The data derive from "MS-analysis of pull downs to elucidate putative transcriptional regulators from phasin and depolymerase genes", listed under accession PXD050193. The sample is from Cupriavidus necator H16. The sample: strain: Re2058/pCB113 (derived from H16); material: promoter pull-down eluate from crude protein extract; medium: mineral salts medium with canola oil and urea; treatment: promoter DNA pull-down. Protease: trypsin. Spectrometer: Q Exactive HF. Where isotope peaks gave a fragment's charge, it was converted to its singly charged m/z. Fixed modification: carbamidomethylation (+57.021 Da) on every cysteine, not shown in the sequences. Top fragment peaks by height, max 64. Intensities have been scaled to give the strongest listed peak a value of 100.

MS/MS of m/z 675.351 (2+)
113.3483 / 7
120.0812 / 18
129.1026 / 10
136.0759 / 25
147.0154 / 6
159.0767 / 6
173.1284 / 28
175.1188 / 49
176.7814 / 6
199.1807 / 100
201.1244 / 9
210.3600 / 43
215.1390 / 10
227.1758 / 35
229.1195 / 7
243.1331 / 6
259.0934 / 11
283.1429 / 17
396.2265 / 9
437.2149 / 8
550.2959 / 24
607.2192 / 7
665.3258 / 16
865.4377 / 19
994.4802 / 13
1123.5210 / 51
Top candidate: IIEESIDLFDR
Confidence: secure
Mods: none
Calculated monoisotopic mass: 1348.6874 Da
Share of listed intensity explained: 75%
Cleavages seen: 7 of 10
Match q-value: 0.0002
Observed mass: 1348.687 Da
Peak labels:
199.18	a_2
1123.52	y_9
175.12	y_1
227.18	b_2
173.13	int. SI-CO
550.30	y_4
865.44	y_7
120.08	imm(F)
665.33	y_5
994.48	y_8
259.09	int. EE
215.14	int. IE-CO
201.12	int. SI
437.21	y_3
229.12	int. ID
243.13	int. IE